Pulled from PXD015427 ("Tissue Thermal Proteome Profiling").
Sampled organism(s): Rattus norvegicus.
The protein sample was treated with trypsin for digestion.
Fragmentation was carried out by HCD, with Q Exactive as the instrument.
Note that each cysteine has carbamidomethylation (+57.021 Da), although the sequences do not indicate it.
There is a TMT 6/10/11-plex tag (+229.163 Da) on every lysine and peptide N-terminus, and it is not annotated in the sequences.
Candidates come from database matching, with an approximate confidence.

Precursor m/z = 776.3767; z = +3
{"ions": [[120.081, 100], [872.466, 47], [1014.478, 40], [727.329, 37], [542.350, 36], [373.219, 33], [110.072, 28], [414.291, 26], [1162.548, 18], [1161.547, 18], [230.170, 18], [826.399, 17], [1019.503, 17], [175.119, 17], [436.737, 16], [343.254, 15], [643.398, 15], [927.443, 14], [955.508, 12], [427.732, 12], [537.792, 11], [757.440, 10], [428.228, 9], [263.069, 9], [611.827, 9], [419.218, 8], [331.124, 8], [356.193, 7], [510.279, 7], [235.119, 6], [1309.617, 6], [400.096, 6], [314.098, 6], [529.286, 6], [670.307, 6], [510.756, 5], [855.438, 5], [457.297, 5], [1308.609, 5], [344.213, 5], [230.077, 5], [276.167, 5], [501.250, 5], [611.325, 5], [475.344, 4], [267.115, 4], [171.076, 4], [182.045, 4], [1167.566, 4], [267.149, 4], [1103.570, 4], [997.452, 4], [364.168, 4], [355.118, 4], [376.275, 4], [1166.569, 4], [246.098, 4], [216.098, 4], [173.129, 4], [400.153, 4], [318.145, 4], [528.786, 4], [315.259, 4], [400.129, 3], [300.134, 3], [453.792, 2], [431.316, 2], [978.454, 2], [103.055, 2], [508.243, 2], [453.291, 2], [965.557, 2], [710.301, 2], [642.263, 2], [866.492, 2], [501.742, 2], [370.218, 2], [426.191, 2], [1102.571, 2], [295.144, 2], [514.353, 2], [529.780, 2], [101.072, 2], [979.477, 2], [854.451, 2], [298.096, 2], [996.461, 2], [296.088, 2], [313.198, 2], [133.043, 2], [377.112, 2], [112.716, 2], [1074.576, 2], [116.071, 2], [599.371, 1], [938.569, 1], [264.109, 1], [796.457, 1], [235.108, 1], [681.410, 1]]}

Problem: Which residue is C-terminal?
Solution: Arginine, symbol R.

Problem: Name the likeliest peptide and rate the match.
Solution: LAQTNDM[Oxidation]FFSTVGCHPTR
Confidence in the match: very strong

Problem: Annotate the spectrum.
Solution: {"y1": 175.119, "y2": 276.167, "y3": 373.219, "y4": 510.279, "y5": 670.307, "y6": 727.329, "y6(2+)": 364.168, "y7": 826.399, "y8": 927.443, "y9": 1014.478, "y10": 1161.547, "y11": 1308.609, "b1": 343.254, "b2": 414.291, "b3": 542.350, "b4": 643.398, "b5": 757.440, "b6": 872.466, "b7": 1019.503, "b8": 1166.569, "y3-NH3": 356.193, "y6-NH3": 710.301, "y9-H2O": 996.461, "y9-NH3": 997.452, "b6-H2O": 854.451, "b6-NH3": 855.438, "b7-CH4SO": 955.508, "b8-CH4SO": 1102.571, "a1": 315.259, "a3": 514.353, "internal-TN": 216.098, "internal-ND": 230.077, "internal-FS": 235.108, "internal-HP": 235.119, "internal-DM[Oxidation]": 263.069, "internal-FF-CO": 267.149, "internal-FF": 295.144, "internal-CH": 298.096, "internal-TND": 331.124, "internal-GCH": 355.118, "internal-NDM[Oxidation]": 377.112, "imm(Q)": 101.072, "imm(H)": 110.072, "imm(F)": 120.081, "imm(C(cam))": 133.043, "cleaved tag": 230.170, "y10 iso1": 1162.548, "b8 iso1": 1167.566, "y11 iso1": 1309.617}

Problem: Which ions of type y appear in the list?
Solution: y1, y2, y3, y4, y5, y6, y7, y8, y9, y10 and y11.

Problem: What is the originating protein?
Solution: Deoxyribonuclease TATDN1 (Tatdn1, A0A8I6AHP3), residues 63 to 80 (shared; other genes: 1).

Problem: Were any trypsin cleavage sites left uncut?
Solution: Count: 0.